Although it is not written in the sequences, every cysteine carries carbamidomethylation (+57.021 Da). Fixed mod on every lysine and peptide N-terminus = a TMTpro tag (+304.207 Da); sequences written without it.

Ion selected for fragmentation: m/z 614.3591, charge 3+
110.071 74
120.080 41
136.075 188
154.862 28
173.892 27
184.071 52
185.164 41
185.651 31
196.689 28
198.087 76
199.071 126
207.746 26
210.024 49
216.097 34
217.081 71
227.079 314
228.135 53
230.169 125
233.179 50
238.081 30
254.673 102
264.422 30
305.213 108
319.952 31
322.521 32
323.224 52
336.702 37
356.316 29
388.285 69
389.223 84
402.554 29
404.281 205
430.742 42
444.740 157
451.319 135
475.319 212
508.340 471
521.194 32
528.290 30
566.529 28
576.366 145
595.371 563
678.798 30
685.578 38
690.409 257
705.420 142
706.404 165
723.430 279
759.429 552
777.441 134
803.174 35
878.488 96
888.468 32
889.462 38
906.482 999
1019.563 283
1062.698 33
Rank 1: VATNSELVQSGK
Reliability: 99%
Alternative assignments: none in contention
Bonds covered: 11 of 11
Residues whose order the peaks leave open: none
Fragment assignments: 198.087 -> TN-H2O internal, 199.071 -> SE-H2O internal, 216.097 -> TN internal, 217.081 -> SE internal, 228.135 -> VQ internal, 254.673 -> y2++, 305.213 -> tag ion, 404.281 -> b1, 451.319 -> y1, 475.319 -> b2, 508.340 -> y2, 576.366 -> b3, 595.371 -> y3, 690.409 -> b4, 705.420 -> y4-H2O, 706.404 -> y4-NH3, 723.430 -> y4, 759.429 -> b5-H2O, 777.441 -> b5, 878.488 -> a6, 888.468 -> b6-H2O, 889.462 -> b6-NH3, 906.482 -> b6, 1019.563 -> b7

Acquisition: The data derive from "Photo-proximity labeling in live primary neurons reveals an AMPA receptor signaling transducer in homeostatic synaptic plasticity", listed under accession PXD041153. The sample was sourced from Rattus norvegicus. Enzymatic digestion was performed using trypsin. The spectra were recorded on Orbitrap Exploris 480. The peak lists were processed by MaxQuant, which moves fragments of known charge to their 1+ m/z.